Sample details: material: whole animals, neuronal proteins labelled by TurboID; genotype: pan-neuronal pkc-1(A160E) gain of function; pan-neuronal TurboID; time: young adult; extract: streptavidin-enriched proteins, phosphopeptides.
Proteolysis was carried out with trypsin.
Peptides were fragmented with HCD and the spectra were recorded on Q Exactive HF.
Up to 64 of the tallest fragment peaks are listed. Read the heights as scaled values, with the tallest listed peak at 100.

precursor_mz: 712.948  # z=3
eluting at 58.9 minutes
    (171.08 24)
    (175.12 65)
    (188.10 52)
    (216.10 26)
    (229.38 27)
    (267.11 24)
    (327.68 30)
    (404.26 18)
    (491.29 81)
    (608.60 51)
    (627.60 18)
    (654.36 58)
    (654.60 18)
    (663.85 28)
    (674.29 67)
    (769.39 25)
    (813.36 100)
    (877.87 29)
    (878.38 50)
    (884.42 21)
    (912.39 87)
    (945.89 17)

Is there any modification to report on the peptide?
Yes. What should be reported: phosphorylation on S3.

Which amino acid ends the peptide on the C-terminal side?
R = arginine.

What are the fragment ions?
y1: 175.12
y3: 404.26
y4: 491.29
y5: 654.36
y5^2: 327.68
y6: 769.39
y7: 884.42
y13^2: 813.36
y14^2: 877.87
b2: 216.10
y15-H3PO4^2: 912.39
a2: 188.10
y14^2 iso1: 878.38

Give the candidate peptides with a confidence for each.
1) NTS[Phospho]EPREDDEDDYSTKR: almost certain, 99%

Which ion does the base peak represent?
The peak at m/z 813.36 is y13^2: the last 13 residues (PREDDEDDYSTKR), charge 2+.

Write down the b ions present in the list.
b2.

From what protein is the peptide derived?
CCAAT/enhancer-binding protein homolog 2 (cebp-2, Q8IG69), residues 8 to 24.

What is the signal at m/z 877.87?
m/z 877.87 corresponds to y14^2, i.e. the last 14 residues (EPREDDEDDYSTKR), charge 2+.